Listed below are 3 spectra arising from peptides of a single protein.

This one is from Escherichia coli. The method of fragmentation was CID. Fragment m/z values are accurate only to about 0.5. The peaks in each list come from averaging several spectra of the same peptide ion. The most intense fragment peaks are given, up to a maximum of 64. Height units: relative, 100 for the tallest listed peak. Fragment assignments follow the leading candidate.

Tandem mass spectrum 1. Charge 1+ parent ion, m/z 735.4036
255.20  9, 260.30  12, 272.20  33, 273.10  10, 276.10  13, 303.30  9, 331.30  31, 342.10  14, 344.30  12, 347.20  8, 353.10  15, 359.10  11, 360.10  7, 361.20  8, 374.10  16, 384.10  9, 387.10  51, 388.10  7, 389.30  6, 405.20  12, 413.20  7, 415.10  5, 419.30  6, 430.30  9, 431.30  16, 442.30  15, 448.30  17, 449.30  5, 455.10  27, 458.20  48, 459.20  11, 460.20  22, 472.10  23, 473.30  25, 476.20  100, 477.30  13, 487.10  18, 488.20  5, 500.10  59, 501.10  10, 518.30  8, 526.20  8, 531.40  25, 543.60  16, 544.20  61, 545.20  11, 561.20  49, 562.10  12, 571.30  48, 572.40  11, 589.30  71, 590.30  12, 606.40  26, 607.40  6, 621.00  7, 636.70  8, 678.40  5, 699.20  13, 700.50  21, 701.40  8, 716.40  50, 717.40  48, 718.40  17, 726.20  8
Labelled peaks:
  476.20 b5
  589.30 b6
  387.10 b4-H2O
  561.20 a6
  571.30 b6-H2O
  458.20 b5-H2O
  331.30 y3
  531.40 y5
  460.20 y4
  448.30 a5
  442.30 y4-H2O
  276.10 b3
  477.30 b5 isotope
  590.30 b6 isotope
  405.20 b4
  459.20 b5-H2O isotope
  572.40 b6-H2O isotope
  388.10 b4-H2O isotope
  678.40 y6
Proposed peptide: GFAEAIK
Chance of being right: 0.99

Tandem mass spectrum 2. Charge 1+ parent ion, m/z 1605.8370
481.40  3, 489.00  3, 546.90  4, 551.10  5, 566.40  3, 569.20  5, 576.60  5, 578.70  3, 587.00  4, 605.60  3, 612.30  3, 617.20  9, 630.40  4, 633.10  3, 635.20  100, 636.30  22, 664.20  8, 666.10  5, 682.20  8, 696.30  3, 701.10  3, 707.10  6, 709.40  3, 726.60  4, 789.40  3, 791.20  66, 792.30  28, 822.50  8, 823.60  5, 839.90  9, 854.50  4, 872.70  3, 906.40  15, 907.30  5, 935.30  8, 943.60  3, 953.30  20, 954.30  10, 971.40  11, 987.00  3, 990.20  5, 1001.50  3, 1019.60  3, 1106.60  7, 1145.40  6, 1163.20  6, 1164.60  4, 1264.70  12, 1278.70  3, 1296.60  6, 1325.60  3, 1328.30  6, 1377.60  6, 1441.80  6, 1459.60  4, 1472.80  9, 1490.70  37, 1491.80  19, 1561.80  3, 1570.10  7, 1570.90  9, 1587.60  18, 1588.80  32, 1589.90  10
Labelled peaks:
  635.20 y5
  791.20 y7
  1490.70 y14
  1588.80 prec-NH3
  792.30 y7 isotope
  636.30 y5 isotope
  953.30 b10-H2O
  1491.80 y14 isotope
  1587.60 prec-H2O
  906.40 y8
  1264.70 y12
  971.40 b10
  954.30 b10-H2O isotope
  617.20 y5-H2O
  1472.80 y14-H2O
  1377.60 y13
  907.30 y8 isotope
Proposed peptide: DILTGSIDGVPDIYK
Chance of being right: 0.99

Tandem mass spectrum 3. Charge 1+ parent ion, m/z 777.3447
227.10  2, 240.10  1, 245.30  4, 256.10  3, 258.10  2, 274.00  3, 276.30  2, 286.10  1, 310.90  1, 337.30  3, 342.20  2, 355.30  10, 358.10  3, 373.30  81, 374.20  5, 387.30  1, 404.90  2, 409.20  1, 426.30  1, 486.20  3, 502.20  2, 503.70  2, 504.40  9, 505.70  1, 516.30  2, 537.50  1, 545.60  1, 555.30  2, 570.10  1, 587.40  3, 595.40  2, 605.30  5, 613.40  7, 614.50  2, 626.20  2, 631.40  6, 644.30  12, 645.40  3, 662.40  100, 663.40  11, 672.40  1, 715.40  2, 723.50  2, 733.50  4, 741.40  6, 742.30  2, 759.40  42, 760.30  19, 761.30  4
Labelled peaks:
  662.40 y6
  373.30 y3
  759.40 prec-H2O
  644.30 y6-H2O
  663.40 y6 isotope
  355.30 y3-H2O
  504.40 y4
  374.20 y3 isotope
  645.40 y6-H2O isotope
Proposed peptide: DGTMPEK
Chance of being right: 0.99

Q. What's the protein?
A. Galactofuranose-binding protein YtfQ (ytfQ, P39325).

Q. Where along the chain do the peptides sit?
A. GFAEAIK (170-176), DILTGSIDGVPDIYK (241-255), DGTMPEK (286-292).

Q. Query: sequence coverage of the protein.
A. Of 318 residues, they cover 29 (9%).